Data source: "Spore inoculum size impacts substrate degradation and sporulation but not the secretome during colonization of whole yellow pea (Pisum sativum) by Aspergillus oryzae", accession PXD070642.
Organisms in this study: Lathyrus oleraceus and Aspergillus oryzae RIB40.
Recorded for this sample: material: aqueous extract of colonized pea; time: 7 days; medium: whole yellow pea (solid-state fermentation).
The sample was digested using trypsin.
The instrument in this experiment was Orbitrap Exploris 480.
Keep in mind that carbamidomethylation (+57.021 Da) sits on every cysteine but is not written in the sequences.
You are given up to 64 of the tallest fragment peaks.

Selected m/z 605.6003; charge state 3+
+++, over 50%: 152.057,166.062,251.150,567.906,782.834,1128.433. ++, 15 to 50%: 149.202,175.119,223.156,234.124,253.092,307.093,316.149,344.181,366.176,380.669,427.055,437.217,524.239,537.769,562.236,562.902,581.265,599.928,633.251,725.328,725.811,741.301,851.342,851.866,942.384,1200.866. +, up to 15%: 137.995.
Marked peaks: [(175.12, "y1+"), (223.16, "a2+"), (251.15, "b2+"), (253.09, "internal-HD"), (344.18, "b6++"), (366.18, "b3+"), (437.22, "b8++"), (524.24, "y4+"), (567.91, "y15+++"), (581.27, "y5+"), (599.93, "precursor-NH3+++"), (633.25, "y11++"), (741.30, "y6+"), (782.83, "y14++"), (851.34, "y15++"), (942.38, "y8+"), (1128.43, "y10+")]
First choice: IHDIAHGESNCGYADR (0.99)
Modified residues: only the fixed ones
Chemical formula: C74H111N25O27S
Share of listed intensity explained: 60%
Bonds covered: 10 of 15
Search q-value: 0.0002
Protein: DNA, SC003 (AO090003001523, Q2UIQ4)
Location: 129-144
Organism: Aspergillus oryzae